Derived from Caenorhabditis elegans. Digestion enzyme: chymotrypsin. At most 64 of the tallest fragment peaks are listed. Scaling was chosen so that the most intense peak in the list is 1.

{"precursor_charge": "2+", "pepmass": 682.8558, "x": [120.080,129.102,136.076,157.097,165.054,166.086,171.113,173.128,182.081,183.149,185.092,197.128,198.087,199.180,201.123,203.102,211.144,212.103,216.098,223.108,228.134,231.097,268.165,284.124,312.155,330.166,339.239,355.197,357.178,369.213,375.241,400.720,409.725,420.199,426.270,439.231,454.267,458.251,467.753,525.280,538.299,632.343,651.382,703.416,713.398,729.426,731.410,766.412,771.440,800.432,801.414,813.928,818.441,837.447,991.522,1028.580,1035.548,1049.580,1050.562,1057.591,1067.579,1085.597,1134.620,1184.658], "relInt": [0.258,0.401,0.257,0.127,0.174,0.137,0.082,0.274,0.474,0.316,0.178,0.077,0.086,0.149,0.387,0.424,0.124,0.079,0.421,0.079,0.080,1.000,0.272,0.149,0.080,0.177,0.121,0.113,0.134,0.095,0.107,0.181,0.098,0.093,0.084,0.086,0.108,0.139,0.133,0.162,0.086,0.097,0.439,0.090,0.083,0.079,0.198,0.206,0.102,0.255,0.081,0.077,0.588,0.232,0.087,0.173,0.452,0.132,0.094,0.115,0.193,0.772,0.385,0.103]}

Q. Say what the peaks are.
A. 136.08: imm Y, 182.08: y1, 203.10: a2, 231.10: b2, 284.12: int. PAD, 312.16: b3-18, 330.17: b3, 369.21: int. VTPA, 439.23: y3, 467.75: y8^2+, 538.30: y4, 651.38: y5, 766.41: y6, 837.45: y7, 1035.55: y9, 1134.62: y10

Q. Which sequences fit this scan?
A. TEVTPADLVTRY (0.99)